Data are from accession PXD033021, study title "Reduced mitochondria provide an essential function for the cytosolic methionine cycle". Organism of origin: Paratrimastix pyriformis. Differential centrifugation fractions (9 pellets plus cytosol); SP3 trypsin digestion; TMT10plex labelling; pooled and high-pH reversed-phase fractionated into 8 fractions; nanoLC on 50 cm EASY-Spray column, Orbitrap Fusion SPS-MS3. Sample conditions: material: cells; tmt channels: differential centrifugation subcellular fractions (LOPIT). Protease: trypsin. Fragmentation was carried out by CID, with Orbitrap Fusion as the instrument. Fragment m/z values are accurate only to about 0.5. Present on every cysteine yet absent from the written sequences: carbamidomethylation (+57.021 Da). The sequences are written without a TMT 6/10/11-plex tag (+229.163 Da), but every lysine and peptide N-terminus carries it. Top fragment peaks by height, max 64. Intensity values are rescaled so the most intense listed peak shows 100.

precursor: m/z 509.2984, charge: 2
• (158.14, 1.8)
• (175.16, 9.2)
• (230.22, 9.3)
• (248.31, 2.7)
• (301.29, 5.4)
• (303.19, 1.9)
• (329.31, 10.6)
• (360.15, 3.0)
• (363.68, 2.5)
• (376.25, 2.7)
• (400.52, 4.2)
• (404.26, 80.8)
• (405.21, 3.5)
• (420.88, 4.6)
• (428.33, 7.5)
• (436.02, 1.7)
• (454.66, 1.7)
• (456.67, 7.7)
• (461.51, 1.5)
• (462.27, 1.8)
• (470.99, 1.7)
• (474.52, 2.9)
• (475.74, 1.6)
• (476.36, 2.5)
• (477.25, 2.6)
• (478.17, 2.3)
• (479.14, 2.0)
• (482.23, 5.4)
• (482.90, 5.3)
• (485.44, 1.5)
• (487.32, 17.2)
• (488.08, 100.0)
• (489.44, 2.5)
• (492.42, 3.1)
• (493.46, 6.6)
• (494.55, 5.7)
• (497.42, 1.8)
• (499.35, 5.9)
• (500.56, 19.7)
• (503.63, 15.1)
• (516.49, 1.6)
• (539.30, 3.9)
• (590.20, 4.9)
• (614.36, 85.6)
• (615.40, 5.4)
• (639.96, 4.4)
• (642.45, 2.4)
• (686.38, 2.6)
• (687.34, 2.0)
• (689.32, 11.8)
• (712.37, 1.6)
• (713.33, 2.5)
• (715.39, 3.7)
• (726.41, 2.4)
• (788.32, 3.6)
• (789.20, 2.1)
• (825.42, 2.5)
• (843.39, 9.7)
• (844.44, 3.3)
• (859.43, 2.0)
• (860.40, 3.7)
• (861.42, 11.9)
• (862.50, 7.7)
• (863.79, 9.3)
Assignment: VVADTQR
Posterior probability: 0.98
Other candidates: none close
Modified residues: only the fixed ones
Theoretical neutral mass: 1016.5817 Da
Error: +0.5 ppm
Matched intensity: 48%
Bond coverage: 6 of 6
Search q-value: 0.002
Protein match: deoxyribose-phosphate aldolase (PAPYR_5681, A0ABQ8ULX1)
Order not fixed by the main ion series: none
Fragment assignments:
175.16	y1
303.19	y2
404.26	y3
590.20	y5
689.32	y6
329.31	b1
428.33	b2
499.35	b3
614.36	b4
715.39	b5
843.39	b6
825.42	b6-H2O
301.29	a1
500.56	precursor-H2O++
405.21	y3 isotope
615.40	b4 isotope
844.44	b6 isotope